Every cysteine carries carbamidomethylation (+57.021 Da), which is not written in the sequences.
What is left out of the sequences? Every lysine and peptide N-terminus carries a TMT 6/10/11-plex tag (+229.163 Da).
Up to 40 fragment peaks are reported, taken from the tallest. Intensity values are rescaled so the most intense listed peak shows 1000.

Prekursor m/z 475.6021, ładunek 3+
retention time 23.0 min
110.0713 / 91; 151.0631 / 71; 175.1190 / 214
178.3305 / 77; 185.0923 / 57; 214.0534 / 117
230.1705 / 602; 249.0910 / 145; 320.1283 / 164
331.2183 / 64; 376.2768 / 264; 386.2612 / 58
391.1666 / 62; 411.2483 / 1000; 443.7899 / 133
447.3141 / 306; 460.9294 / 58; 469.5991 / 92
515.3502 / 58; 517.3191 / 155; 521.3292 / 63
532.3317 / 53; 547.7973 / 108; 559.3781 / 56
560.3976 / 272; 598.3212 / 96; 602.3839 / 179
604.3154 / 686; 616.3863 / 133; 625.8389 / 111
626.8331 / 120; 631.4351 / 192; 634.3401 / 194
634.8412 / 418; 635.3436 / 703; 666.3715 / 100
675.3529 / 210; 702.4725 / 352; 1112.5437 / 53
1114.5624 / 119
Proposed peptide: TTGDAMSKR (95%)
Modifications: only the fixed ones | Mass error: -1.0 ppm | Cleavages seen: 4 of 8 | Taxon: Homo sapiens | Specificity: one end was not made by the enzyme | Order taken from the database: T2-D4, M6-K8
Labelled peaks:
110.0713 / 91 <n/a>; 151.0631 / 71 <n/a>; 175.1190 / 214 <y1>
178.3305 / 77 <n/a>; 185.0923 / 57 <n/a>; 214.0534 / 117 <n/a>
230.1705 / 602 <intact tag>; 249.0910 / 145 <n/a>; 320.1283 / 164 <n/a>
331.2183 / 64 <b1>; 376.2768 / 264 <n/a>; 386.2612 / 58 <n/a>
391.1666 / 62 <n/a>; 411.2483 / 1000 <y5(2+)>; 443.7899 / 133 <n/a>
447.3141 / 306 <n/a>; 460.9294 / 58 <n/a>; 469.5991 / 92 <prec-H2O(3+)>
515.3502 / 58 <y2-NH3>; 517.3191 / 155 <n/a>; 521.3292 / 63 <n/a>
532.3317 / 53 <n/a>; 547.7973 / 108 <y8(2+)>; 559.3781 / 56 <n/a>
560.3976 / 272 <n/a>; 598.3212 / 96 <n/a>; 602.3839 / 179 <y3-NH3>
604.3154 / 686 <b4>; 616.3863 / 133 <n/a>; 625.8389 / 111 <n/a>
626.8331 / 120 <n/a>; 631.4351 / 192 <n/a>; 634.3401 / 194 <n/a>
634.8412 / 418 <n/a>; 635.3436 / 703 <n/a>; 666.3715 / 100 <n/a>
675.3529 / 210 <b5>; 702.4725 / 352 <n/a>; 1112.5437 / 53 <n/a>
1114.5624 / 119 <n/a>

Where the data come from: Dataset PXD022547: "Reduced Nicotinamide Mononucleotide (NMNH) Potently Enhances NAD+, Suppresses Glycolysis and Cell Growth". Sample: Homo sapiens. Experimental condition: material: cultured cells. Digestion of the proteins employed trypsin. For these measurements the instrument was Orbitrap Fusion Lumos and fragmentation was done by HCD.